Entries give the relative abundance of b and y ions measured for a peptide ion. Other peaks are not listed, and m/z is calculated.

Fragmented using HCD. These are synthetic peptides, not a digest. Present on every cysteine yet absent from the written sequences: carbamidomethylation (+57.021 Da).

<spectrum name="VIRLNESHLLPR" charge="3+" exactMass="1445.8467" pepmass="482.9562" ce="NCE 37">
<m_z>175.1190 213.1598 272.1717 298.6976 318.2030 361.7190 369.2609 385.2558 475.2643 482.3449 498.3398 531.8063 588.3484 596.3879 617.8544 635.3987 674.3964 722.4308 725.4304 812.4625 851.4734 949.5214</m_z>
<I>53 11 37 2 15 4 6 51 13 3 100 2 3 19 6 20 4 4 33 40 3 5</I>
<ion>"y1" "b2" "y2" "b5^2" "y5^2" "y6^2" "b3" "y3" "b8^2" "b4" "y4" "b9^2" "b10^2" "b5" "y10^2" "y5" "y11^2" "y6" "b6" "b7" "y7" "b8"</ion>
</spectrum>

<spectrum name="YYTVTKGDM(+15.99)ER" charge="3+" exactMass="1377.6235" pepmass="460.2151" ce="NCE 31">
<m_z>175.1190 304.1616 327.1339 376.1738 426.6976 451.1969 476.2318 526.7557 527.2500 566.2239 608.2874 623.2454 751.3403 852.3880 951.4564</m_z>
<I>16 3 13 16 65 14 28 100 33 6 34 74 22 46 6</I>
<ion>"y1" "y2" "b2" "y6^2" "y7^2" "y3" "y8^2" "y9^2" "b4" "y4" "y10^2" "y5" "y6" "y7" "y8"</ion>
</spectrum>

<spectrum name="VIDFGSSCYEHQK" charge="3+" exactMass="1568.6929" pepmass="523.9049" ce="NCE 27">
<m_z>147.1128 213.1598 275.1714 328.1867 412.2303 432.6871 476.2031 519.7191 541.2729 548.2299 621.7640 679.2775 704.3362 735.8195 864.3669 951.3989 1038.4309 1095.4524</m_z>
<I>3 17 5 5 7 1 3 6 3 25 28 100 4 20 5 8 4 10</I>
<ion>"y1" "b2" "y2" "b3" "y3" "y6^2" "y7^2" "y8^2" "y4" "y9^2" "y10^2" "y11^2" "y5" "y12^2" "y6" "y7" "y8" "y9"</ion>
</spectrum>

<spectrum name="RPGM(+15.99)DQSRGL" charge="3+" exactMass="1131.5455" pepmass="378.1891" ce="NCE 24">
<m_z>132.1019 189.1234 229.6126 254.1611 280.6612 287.1261 311.1826 345.2245 394.6714 411.6924 432.2565 440.2031 458.2180 472.7220 501.2327 560.3151 573.2449 675.3420 701.3035</m_z>
<I>2 2 10 61 2 9 54 8 1 2 100 2 24 3 4 19 14 27 2</I>
<ion>"y1" "y2" "b4^2" "b2" "y5^2" "b5^2" "b3" "y3" "b7^2" "y7^2" "y4" "y8^2" "b4" "b8^2" "b9^2" "y5" "b5" "y6" "b6"</ion>
</spectrum>

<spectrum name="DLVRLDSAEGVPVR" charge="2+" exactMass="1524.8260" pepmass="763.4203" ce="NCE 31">
<m_z>175.1190 527.3300 705.9068 712.3988 814.4418</m_z>
<I>20 40 100 40 40</I>
<ion>"y1" "y5" "y13^2" "b6" "y8"</ion>
</spectrum>

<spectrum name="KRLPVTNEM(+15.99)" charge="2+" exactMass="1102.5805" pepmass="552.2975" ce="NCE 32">
<m_z>166.0532 285.2033 295.0958 398.2874 405.2532 409.1388 469.7745 495.3402 510.1864 594.4086 695.4563 706.3076 809.4992 938.5418</m_z>
<I>100 15 14 16 13 6 24 5 6 49 20 4 49 52</I>
<ion>"y1" "b2" "y2" "b3" "b7^2" "y3" "b8^2" "b4" "y4" "b5" "b6" "y6" "b7" "b8"</ion>
</spectrum>

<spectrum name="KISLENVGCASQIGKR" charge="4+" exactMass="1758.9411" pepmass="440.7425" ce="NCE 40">
<m_z>175.1190 242.1863 303.2139 329.2183 344.7086 360.2354 380.2272 442.3024 460.2426 473.3195 488.7533 571.3450 601.3780 685.3879 688.4100 759.4471 919.4778 976.4993</m_z>
<I>100 9 5 6 15 61 16 16 12 37 19 13 21 25 67 66 6 8</I>
<ion>"y1" "b2" "y2" "b3" "y6^2" "y3" "y7^2" "b4" "y8^2" "y4" "y9^2" "b5" "y5" "b6" "y6" "y7" "y8" "y9"</ion>
</spectrum>

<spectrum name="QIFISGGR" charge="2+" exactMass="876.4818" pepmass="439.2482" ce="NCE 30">
<m_z>175.1190 232.1404 242.1499 289.1619 376.1939 389.2183 489.2780 636.3464 749.4304</m_z>
<I>4 1 7 11 79 2 41 100 5</I>
<ion>"y1" "y2" "b2" "y3" "y4" "b3" "y5" "y6" "y7"</ion>
</spectrum>

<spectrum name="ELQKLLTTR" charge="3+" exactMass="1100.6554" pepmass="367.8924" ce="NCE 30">
<m_z>175.1190 189.1108 276.1666 366.2423 377.2143 490.2984 603.3824 731.4774</m_z>
<I>32 1 20 4 100 40 24 4</I>
<ion>"y1" "y3^2" "y2" "y6^2" "y3" "y4" "y5" "y6"</ion>
</spectrum>

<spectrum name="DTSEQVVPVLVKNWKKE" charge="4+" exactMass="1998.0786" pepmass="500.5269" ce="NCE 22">
<m_z>217.0819 414.2519 447.2747 522.8137 522.9837 561.2151 572.3478 595.0086 620.8743 660.2835 670.4084 719.9427 759.3519 783.9719</m_z>
<I>7 19 2 2 3 6 2 8 100 21 5 4 1 3</I>
<ion>"b2" "y10^3" "y11^3" "y8^2" "y13^3" "b5" "y9^2" "y15^3" "y10^2" "b6" "y11^2" "y12^2" "b7" "y13^2"</ion>
</spectrum>

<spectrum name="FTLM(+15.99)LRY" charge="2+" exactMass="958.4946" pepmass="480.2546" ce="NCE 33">
<m_z>182.0812 249.1234 338.1823 356.1965 389.7177 406.7204 451.2664 598.3018 711.3858 812.4335</m_z>
<I>14 32 10 8 3 4 33 68 100 57</I>
<ion>"y1" "b2" "y2" "y5^2" "b6^2" "y6^2" "y3" "y4" "y5" "y6"</ion>
</spectrum>

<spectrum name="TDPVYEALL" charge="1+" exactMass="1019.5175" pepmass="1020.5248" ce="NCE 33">
<m_z>217.0819 245.1860 314.1347 413.2031 576.2664 705.3090 776.3461 804.4502 889.4302</m_z>
<I>5 7 50 64 45 73 100 10 26</I>
<ion>"b2" "y2" "b3" "b4" "b5" "b6" "b7" "y7" "b8"</ion>
</spectrum>

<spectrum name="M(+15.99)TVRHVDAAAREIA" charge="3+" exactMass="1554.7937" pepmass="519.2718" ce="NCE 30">
<m_z>249.0903 321.1630 370.6972 428.2107 458.2484 463.7293 488.2827 499.2478 504.2599 526.7778 559.3198 604.8284 630.3569 641.3188 654.3625 677.3383 701.3940 704.8864 733.8802 816.4210 855.4141 915.4894</m_z>
<I>13 30 25 77 3 28 5 12 10 4 28 16 42 63 59 11 72 3 8 100 3 9</I>
<ion>"b2" "b5^2" "b6^2" "b7^2" "y9^2" "b8^2" "y4" "b9^2" "b4" "y10^2" "y5" "y11^2" "y6" "b5" "y12^2" "b12^2" "y7" "y13^2" "b13^2" "y8" "b7" "y9"</ion>
</spectrum>

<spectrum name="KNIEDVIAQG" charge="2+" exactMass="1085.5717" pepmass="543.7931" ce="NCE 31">
<m_z>204.0979 275.1350 350.1872 356.2292 388.2191 406.7292 442.2478 485.2718 487.2875 600.2988 699.3672 812.4512 883.4883</m_z>
<I>43 23 4 7 2 14 8 7 1 18 100 86 45</I>
<ion>"y2" "y3" "b6^2" "b3" "y4" "b7^2" "b8^2" "b4" "y5" "b5" "b6" "b7" "b8"</ion>
</spectrum>